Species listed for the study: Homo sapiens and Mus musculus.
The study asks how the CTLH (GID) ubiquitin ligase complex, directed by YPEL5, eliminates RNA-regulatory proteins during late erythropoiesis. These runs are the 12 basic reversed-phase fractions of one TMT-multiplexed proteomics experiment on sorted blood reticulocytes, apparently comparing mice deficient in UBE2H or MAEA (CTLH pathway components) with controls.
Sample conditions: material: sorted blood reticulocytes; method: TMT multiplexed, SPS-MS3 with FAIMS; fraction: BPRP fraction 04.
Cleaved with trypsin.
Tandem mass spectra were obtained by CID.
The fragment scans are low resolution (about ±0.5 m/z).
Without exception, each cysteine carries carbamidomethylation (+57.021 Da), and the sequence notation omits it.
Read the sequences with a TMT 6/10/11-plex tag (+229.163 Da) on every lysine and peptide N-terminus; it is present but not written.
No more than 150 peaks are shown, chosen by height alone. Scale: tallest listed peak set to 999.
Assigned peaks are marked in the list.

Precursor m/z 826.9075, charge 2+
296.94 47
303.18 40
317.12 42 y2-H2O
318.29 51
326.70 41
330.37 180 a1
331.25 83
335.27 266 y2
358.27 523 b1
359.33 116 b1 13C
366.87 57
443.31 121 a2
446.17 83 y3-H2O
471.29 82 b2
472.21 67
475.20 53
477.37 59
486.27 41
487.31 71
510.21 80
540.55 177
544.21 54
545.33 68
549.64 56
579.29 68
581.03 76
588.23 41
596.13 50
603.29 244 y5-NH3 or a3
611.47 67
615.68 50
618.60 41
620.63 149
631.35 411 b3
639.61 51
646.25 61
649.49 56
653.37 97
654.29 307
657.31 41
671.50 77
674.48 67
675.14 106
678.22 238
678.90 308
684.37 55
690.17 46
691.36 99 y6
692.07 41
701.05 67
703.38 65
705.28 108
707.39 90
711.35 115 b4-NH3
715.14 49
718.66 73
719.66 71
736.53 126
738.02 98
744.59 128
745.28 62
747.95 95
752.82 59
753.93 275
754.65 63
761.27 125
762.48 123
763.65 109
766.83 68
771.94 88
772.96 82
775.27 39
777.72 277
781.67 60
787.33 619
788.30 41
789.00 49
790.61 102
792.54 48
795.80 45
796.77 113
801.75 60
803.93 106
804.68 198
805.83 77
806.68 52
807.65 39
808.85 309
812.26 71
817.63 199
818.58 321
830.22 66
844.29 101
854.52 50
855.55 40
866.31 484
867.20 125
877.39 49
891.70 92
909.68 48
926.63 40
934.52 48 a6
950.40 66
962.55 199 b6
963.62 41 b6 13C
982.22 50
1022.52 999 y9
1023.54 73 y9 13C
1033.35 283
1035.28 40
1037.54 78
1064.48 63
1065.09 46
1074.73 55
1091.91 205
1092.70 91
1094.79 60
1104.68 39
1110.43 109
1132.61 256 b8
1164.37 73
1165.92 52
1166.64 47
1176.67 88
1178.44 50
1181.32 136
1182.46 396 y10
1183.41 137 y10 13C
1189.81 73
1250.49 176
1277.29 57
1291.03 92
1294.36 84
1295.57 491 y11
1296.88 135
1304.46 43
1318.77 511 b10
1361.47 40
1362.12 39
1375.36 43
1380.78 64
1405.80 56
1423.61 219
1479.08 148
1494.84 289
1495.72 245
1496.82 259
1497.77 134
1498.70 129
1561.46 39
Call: QLCPYAAVGECR
Reliability: 99%
Could also be: none
Modified residues: only the fixed ones
Elemental formula: C67[13C]4H114N19[15N]O21S2
Monoisotopic mass: 1651.8013 Da
Precursor error: -0.5 ppm
Intensity explained: 29%
Cleavages seen: 6 of 11
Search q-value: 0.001
Observed mass: 1651.800 Da
Order taken from the database: P4-A6, A7-V8, G9-E10, C11-R12